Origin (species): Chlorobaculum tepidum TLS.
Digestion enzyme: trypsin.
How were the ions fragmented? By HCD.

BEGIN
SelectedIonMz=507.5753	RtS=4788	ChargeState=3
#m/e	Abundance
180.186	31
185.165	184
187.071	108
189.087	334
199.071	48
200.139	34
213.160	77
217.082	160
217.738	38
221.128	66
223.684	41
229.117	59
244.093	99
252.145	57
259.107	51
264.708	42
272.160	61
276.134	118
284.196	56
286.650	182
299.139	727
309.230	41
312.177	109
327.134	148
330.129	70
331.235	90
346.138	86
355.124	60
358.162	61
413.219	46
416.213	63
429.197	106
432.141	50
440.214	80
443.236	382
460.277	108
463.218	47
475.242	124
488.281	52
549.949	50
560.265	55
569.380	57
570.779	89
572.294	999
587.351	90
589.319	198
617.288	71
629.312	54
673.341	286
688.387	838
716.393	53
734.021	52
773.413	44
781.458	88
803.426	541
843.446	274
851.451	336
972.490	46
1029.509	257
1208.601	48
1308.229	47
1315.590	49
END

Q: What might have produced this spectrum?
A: DTFQGEGLTPYHR (prob. 0.99)

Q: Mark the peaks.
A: 572.294 y4 | 189.087 a2 | 673.341 y5 | 843.446 y7 | 1029.509 y9 | 286.650 y4^2 | 217.082 b2 | 475.242 y3 | 312.177 y2 | 244.093 internal-GEG | 570.779 y10-NH3^2 | 346.138 b3-H2O | 272.160 internal-GLT | 199.071 b2-H2O | 413.219 y7-H2O^2 | 972.490 y8
Probably co-isolated: LVSEVALER, 2+, precursor 508.29. Ions: 213.160 b2 | 488.281 y4 | 587.351 y5 | 716.393 y6 | 803.426 y7